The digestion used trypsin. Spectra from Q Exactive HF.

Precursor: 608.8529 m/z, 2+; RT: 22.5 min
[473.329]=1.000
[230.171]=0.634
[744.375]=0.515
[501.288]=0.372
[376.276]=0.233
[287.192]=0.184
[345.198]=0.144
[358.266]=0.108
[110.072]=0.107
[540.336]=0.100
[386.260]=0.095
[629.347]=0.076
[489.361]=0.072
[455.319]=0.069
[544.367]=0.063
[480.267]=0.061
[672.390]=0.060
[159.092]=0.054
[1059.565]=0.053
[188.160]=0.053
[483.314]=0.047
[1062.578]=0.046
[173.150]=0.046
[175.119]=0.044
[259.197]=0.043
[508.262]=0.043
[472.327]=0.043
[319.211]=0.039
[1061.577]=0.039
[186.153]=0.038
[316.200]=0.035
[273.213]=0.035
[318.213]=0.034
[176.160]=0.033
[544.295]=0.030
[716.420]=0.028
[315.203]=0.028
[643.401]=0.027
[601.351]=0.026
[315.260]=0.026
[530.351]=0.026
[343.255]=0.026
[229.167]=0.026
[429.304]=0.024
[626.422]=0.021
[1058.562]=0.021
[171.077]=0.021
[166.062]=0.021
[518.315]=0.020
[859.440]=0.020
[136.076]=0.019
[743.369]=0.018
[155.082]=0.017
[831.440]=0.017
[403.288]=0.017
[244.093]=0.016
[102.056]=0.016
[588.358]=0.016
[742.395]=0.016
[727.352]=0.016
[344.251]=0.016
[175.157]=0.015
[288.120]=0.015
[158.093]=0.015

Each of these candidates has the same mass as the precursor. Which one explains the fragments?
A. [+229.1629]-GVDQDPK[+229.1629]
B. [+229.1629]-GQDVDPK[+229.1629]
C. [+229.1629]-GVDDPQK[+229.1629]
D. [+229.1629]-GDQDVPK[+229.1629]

(A)
Match counts for b and y ions: 10 for A, 6 for B, 6 for C and 4 for D.

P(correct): 0.99
Peaks accounted for:
- 376.276: y1
- 473.329: y2
- 588.358: y3
- 716.420: y4
- 831.440: y5
- 287.192: b1
- 386.260: b2
- 501.288: b3
- 629.347: b4
- 744.375: b5
- 455.319: y2-H2O
- 727.352: b5-NH3
- 259.197: a1
- 358.266: a2
- 601.351: a4
- 244.093: int. DQ
- 230.171: tag ion